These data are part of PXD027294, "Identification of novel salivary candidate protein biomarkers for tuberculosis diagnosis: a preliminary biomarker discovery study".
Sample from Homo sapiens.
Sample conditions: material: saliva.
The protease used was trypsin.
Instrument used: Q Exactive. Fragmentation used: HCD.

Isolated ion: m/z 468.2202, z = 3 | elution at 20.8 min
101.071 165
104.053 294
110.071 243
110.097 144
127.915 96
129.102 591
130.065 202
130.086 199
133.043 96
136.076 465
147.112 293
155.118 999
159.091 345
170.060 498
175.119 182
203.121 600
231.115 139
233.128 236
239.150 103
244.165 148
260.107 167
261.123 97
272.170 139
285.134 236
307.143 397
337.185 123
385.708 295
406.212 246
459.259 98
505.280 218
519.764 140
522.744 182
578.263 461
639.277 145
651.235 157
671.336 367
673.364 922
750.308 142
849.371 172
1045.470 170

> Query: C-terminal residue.
It is lysine (K).

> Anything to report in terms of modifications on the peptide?
Yes. To be listed: carbamidomethylation on C11.

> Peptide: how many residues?
Residues: 12.

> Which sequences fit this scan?
VMQGTDEHVVC[Carbamidomethyl]K [very strong]

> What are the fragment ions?
203.121 -> a2, 129.102 -> y1-H2O, 578.263 -> y10-NH3^2, 307.143 -> y2, 104.053 -> immonium M, 147.112 -> y1, 406.212 -> y3, 110.071 -> immonium H, 505.280 -> y4, 130.086 -> y1-NH3, 522.744 -> y9^2, 101.071 -> immonium Q, 231.115 -> b2, 133.043 -> immonium C(cam)